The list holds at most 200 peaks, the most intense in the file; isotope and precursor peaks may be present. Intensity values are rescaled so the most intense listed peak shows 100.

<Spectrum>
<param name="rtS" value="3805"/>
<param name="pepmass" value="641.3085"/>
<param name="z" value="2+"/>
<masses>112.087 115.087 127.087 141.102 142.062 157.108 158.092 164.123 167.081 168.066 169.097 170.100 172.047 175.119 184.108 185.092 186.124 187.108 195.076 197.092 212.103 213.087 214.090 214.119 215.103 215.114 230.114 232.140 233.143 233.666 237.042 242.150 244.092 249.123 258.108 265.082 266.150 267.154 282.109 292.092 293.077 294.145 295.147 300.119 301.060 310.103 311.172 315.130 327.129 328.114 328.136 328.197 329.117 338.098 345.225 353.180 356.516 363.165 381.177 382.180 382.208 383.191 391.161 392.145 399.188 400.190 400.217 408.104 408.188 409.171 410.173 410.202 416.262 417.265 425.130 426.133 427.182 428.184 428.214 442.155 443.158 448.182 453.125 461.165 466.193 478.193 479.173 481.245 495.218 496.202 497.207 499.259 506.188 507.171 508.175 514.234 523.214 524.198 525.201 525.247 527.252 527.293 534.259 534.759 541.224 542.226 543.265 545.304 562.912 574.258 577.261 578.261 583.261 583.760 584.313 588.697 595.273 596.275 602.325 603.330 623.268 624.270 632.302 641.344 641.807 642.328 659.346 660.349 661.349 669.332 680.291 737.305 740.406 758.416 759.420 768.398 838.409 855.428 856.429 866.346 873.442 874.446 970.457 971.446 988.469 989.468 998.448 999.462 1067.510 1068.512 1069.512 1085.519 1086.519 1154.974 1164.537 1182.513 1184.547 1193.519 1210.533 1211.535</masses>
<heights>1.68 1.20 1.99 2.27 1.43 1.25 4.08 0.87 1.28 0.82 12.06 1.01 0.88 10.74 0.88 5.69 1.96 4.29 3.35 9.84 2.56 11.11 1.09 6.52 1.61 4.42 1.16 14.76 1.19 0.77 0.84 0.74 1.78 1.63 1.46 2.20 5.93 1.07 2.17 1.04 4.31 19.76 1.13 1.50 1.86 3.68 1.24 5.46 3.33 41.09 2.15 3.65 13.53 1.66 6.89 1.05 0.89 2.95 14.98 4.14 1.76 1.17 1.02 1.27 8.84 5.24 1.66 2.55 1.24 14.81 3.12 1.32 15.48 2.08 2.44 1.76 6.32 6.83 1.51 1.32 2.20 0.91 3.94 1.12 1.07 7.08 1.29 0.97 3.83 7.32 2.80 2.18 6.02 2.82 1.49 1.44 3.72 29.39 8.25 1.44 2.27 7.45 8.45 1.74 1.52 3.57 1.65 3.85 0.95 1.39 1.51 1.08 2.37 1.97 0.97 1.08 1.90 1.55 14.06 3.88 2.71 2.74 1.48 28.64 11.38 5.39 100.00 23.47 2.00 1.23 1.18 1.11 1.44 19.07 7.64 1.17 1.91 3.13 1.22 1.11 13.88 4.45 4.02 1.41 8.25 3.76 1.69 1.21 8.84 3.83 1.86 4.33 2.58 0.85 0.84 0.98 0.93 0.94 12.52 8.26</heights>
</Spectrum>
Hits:
1) VN(-17.03)PDDVGGEALGR 75%
Precursor neutral mass: 1280.602 Da
Peak assignments:
imm. R-NH3	112.09
y1-H2O+	157.11
y1-NH3+	158.09
N(-17.03)P-CO internal	167.08
a2+	169.10
a2+ isotope	170.10
y1+	175.12
PD-CO internal	185.09
DV-CO internal	187.11
N(-17.03)P internal	195.08
b2+	197.09
PD internal	213.09
PD internal isotope	214.09
VGG internal	214.12
DV internal	215.10
y2-NH3+	215.11
y2+	232.14
y2+ isotope	233.14
ALG internal	242.15
GGE internal	244.09
GEA internal	258.11
a3+	266.15
a3+ isotope	267.15
b3+	294.15
b3+ isotope	295.15
N(-17.03)PD internal	310.10
GGEA internal	315.13
PDD internal	328.11
y3-NH3+	328.20
PDD internal isotope	329.12
y3+	345.23
a4+	381.18
a4+ isotope	382.18
b4-H2O+	391.16
b4-NH3+	392.15
b4+	409.17
b4+ isotope	410.17
y4+	416.26
y4+ isotope	417.27
N(-17.03)PDD internal	425.13
PDDV internal	427.18
a5+	496.20
a5+ isotope	497.21
b5-H2O+	506.19
b5-NH3+	507.17
b5-NH3+ isotope	508.18
b5+	524.20
b5+ isotope	525.20
y5-H2O+	527.29
y11-H2O++	534.26
y11-H2O++ isotope	534.76
PDDVGG internal	541.22
y11++	543.27
y5+	545.30
y12-NH3++	583.26
y12-NH3++ isotope	583.76
y6-H2O+	584.31
a6+	595.27
y6+	602.33
y6+ isotope	603.33
b6+	623.27
precursor-H2O++	632.30
y7+	659.35
y7+ isotope	660.35
y7+ 2nd isotope	661.35
b7+	680.29
b8+	737.31
y8-H2O+	740.41
y8+	758.42
y8+ isotope	759.42
y9-H2O+	855.43
y9-H2O+ isotope	856.43
b9+	866.35
y9+	873.44
y9+ isotope	874.45
y10-H2O+	970.46
y10-NH3+	971.45
y10+	988.47
y10+ isotope	989.47
y11-H2O+	1067.51
y11-H2O+ isotope	1068.51
y11-H2O+ 2nd isotope	1069.51
y11+	1085.52
y11+ isotope	1086.52
y12-H2O+	1164.54

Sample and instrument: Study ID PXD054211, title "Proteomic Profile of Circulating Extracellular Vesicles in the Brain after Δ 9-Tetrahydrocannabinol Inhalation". The sample material stems from Rattus norvegicus. The sample: strain: Wistar; material: cerebrospinal fluid extracellular vesicles; extract: size-exclusion EV isolation, RIPA lysis, tryptic digest. Enzymatic digestion was performed using trypsin. Recorded on Q Exactive HF-X.